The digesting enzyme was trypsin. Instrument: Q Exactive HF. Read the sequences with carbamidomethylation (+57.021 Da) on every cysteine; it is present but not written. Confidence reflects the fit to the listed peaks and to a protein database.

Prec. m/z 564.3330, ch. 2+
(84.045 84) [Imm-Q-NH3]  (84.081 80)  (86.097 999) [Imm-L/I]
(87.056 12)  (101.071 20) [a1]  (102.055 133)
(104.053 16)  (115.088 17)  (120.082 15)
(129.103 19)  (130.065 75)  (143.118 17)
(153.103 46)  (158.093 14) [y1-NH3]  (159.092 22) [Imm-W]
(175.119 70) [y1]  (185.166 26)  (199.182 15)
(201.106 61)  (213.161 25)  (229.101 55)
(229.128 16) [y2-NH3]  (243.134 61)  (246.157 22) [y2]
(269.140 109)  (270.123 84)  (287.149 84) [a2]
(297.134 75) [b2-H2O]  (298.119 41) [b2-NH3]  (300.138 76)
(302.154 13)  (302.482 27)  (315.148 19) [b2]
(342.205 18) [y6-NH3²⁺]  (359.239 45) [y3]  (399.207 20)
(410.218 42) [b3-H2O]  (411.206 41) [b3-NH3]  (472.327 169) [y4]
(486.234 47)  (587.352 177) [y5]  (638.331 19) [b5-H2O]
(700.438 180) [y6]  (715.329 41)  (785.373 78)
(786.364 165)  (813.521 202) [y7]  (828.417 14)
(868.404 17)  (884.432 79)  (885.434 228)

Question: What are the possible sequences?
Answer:
#1 QWLLDLLAR (0.99)

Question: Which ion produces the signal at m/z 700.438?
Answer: m/z 700.438 = y6; the last 6 residues (LDLLAR), charge 1+.

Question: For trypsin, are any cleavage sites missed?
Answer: No missed sites.